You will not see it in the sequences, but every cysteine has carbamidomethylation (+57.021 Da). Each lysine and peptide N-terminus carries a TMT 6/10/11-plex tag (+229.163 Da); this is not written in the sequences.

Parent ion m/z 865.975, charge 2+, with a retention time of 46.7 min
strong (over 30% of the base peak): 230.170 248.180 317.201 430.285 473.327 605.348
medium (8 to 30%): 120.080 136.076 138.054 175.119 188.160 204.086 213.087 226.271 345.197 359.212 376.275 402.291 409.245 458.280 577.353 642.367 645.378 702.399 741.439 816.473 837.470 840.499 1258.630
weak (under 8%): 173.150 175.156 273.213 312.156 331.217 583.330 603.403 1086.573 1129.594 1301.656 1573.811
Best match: SLPDVVMN(+0.98)GDPK (strong, 95%)
Share of listed intensity explained: 54%
Backbone bonds with an ion: 8 of 11
Residues the ladder does not order: P3-D4, M7-N8, G9-D10
Marked peaks:
| m/z | ion |
|---|---|
| 376.275 | y1 +K |
| 473.327 | y2 +P |
| 645.378 | y4 +GD |
| 1301.656 | y10 |
| 317.201 | b1 +S |
| 430.285 | b2 +L |
| 642.367 | b4 +PD |
| 741.439 | b5 +V |
| 840.499 | b6 +V |
| 1086.573 | b8 +MN(+0.98) |
| 1258.630 | b10 +GD |
| 402.291 | a2 |
| 312.156 | PDV internal |
| 230.170 | intact tag |

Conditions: Organism: Homo sapiens. Conditions of this sample: strain: SaOS-2; material: osteosarcoma cells; tmt mix: MST4 overexpression and empty vector control, three replicates each. Proteins were proteolysed with trypsin. Fragmentation by HCD; spectra measured on Orbitrap Fusion.